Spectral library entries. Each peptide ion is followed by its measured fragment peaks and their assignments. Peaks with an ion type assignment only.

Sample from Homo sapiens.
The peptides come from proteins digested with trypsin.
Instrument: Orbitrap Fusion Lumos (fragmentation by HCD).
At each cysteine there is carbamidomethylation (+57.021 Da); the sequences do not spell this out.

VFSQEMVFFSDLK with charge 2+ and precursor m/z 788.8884
120.081, int 58 imm. F;
129.102, int 6 y1-H2O;
130.086, int 4 y1-NH3;
147.113, int 9 y1;
198.087, int 3 SQ-H2O internal;
216.098, int 25 SQ internal;
219.149, int 100 a2;
235.107, int 8 FS internal;
247.144, int 46 b2;
258.108, int 6 QE internal;
260.197, int 23 y2;
316.167, int 3 b3-H2O;
327.130, int 4 SQE-H2O internal;
334.176, int 8 b3;
345.138, int 19 SQE internal;
350.135, int 4 FSD internal;
360.159, int 5 EMV internal;
363.166, int 5 FSQ internal;
375.224, int 10 y3;
389.148, int 3 QEM internal;
462.257, int 28 y4;
476.181, int 9 SQEM internal;
492.208, int 7 FSQE internal;
497.203, int 7 FFSD internal;
591.274, int 7 b5;
609.324, int 39 y5;
613.300, int 10 y10-H2O++;
657.314, int 4 y11-NH3++;
704.306, int 6 b6-H2O;
722.318, int 11 b6;
730.350, int 4 y12-H2O++;
756.393, int 88 y6;
855.461, int 54 y7;
986.501, int 66 y8;
1226.577, int 13 y10-NH3;
1243.603, int 16 y10;
1312.625, int 6 y11-H2O;
1313.617, int 6 y11-NH3;
1330.634, int 81 y11;
1477.705, int 7 y12
Assignment confidence: very strong